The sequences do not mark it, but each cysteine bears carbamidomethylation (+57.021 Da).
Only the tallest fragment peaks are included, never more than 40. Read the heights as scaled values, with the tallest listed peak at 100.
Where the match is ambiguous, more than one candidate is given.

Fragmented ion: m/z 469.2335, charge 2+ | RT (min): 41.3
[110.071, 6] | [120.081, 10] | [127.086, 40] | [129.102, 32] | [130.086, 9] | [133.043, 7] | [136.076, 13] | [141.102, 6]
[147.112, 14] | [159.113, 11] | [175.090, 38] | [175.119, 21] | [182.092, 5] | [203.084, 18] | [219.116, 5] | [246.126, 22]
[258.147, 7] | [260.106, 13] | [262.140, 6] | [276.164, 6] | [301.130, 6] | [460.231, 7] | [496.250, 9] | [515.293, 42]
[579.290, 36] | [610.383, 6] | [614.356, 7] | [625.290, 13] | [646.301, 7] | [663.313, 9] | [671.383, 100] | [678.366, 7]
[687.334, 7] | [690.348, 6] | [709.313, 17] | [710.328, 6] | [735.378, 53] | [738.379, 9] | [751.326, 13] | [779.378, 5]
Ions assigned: 175.090: a2 | 175.119: y1 | 203.084: b2 | 260.106: b3 | 276.164: y2 | 460.231: parent-H2O^2+ | 515.293: y5-CH4SO | 579.290: y5 | 614.356: y6-CH4SO | 671.383: y7-CH4SO | 678.366: y6 | 735.378: y7
Top candidate: AMGVGM[+15.9949]VTR [0.99]
Monoisotopic mass: 936.4521 Da
Precursor mass error: +0.4 ppm
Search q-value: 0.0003
Protein match: Fatty acid-binding protein, muscle (g.21236, A0A1B6H228)
Protein positions: 5-13
Stretches of unproven order: A1-M2, G5-V7

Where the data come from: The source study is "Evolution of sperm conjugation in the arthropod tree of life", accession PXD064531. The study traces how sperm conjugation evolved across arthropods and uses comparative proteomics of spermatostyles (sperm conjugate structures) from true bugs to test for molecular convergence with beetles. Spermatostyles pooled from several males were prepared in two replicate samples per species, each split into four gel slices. Recorded for this sample: organism: Cuerna striata; material: spermatostyles (pooled from several males); extract: SDS-PAGE gel slice, in-gel tryptic digest; fraction: gel slice 3. The peptides come from proteins digested with trypsin. The data come from Orbitrap Fusion Lumos.